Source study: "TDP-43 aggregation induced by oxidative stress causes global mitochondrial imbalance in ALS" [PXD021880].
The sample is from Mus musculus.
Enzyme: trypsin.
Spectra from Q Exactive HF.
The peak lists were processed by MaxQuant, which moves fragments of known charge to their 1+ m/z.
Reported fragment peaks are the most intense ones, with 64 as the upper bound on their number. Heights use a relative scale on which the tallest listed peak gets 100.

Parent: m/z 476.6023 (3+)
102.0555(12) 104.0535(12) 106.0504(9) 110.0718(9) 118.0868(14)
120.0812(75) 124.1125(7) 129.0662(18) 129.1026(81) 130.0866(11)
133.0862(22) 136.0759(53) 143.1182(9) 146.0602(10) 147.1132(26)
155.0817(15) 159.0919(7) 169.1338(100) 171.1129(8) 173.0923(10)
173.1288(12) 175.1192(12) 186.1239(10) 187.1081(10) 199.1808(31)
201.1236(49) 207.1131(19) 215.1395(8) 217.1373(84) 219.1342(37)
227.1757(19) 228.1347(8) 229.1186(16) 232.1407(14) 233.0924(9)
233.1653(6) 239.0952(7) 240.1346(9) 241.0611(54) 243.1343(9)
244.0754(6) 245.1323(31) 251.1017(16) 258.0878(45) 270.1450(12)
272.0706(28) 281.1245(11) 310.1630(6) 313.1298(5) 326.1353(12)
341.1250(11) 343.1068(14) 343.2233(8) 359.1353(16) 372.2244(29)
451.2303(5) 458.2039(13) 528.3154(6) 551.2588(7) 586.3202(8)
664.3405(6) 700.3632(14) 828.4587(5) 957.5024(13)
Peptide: LMLLEKDVNPGAK
Certainty: 99%
Competing matches: nothing close
Modified residues: none | Molecular formula: C63H110N16O19S | Theoretical neutral mass: 1426.7854 Da | Protein: Serine/arginine repetitive matrix protein 2 (Srrm2, Q8BTI8) | Position in protein: 96-108 | Order taken from the database: L1-M2, D7-N9, P10-A12
Marked peaks: 102.0555 is E immonium, 104.0535 is M immonium, 129.1026 is y1-H2O, 130.0866 is y1-NH3, 147.1132 is y1, 201.1236 is y2-NH3, 217.1373 is a2, 245.1323 is b2, 372.2244 is y4, 700.3632 is y7, 828.4587 is y8, 957.5024 is y9